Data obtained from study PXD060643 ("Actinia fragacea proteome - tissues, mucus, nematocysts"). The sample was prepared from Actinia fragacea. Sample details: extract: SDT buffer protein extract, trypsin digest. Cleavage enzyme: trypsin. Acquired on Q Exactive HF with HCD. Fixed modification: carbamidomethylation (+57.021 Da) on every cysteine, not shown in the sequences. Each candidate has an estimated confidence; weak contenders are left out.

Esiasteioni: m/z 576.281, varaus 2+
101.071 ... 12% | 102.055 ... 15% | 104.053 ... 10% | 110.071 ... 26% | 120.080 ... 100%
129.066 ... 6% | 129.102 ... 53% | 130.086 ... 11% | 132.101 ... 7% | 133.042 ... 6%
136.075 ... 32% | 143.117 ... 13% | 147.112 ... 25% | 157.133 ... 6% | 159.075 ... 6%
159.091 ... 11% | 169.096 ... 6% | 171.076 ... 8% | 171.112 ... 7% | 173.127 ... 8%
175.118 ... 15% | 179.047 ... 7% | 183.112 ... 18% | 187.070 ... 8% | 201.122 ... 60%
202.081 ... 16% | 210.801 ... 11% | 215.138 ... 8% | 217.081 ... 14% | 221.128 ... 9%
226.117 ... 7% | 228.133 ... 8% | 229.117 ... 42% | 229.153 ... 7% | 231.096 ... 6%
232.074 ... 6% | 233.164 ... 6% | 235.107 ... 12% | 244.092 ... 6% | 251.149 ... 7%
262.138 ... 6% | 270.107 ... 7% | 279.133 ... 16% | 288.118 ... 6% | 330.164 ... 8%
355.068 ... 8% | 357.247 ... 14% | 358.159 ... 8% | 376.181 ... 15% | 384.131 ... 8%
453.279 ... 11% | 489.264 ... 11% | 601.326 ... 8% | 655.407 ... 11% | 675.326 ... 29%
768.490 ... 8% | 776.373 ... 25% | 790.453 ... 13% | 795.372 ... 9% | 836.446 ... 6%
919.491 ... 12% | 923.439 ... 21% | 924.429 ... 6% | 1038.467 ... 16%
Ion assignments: imm(E) 102.055, imm(F) 120.080, y1-H2O 129.102, y1-NH3 130.086, y1 147.112, a2 201.122, b2 229.117, y2 262.138, internal TGE-H2O 270.107, internal TGE 288.118, b3 376.181, y4 489.264, y6 675.326, b7 776.373, y8 923.439, y9 1038.467
Best candidate: LDFTGELNDK
Probability: 99%
Competing matches: none in contention
Residues the ladder does not order: G5-E6